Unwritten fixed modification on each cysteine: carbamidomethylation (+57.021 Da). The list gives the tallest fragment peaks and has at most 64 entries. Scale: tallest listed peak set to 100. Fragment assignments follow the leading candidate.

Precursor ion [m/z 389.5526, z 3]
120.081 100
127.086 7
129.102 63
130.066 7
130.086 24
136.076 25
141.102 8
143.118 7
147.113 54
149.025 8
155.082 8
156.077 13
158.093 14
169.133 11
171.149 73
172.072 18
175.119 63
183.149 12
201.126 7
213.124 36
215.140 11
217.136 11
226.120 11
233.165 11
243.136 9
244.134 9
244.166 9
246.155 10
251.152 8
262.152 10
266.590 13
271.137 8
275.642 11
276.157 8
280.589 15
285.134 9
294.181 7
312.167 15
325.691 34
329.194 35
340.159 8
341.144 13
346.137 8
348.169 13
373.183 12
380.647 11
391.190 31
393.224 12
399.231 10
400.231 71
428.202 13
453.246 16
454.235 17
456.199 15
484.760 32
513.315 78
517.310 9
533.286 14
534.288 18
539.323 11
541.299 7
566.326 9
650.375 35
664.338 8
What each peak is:
175.119 y(1)
329.194 y(3)
400.231 y(4)
513.315 y(5)
650.375 y(6)
325.691 y(6)(2+)
484.760 y(9)(2+)
534.288 y(10)(2+)
158.093 y(1)-NH3
312.167 y(3)-NH3
171.149 a(2)
127.086 int. PG-CO
155.082 int. PG
172.072 int. GN
226.120 int. APG
251.152 int. HI
285.134 int. FH
456.199 int. GNFH
120.081 imm(F)
Putative peptide: VVGNFHIAPGR
Probability: 99%
Modified residues: none | Chemical formula: C53H83N17O13 | Calculated monoisotopic mass: 1165.6356 Da | Precursor mass error: +0.3 ppm | Bonds covered: 7 of 10 | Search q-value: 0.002 | Measured neutral mass: 1165.636 Da | Residues whose order the peaks leave open: G3-F5, P9-G10

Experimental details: The origin of the sample is Sporothrix sp. Digestion protease: trypsin. How were the spectra acquired? On Orbitrap Exploris 480, using HCD.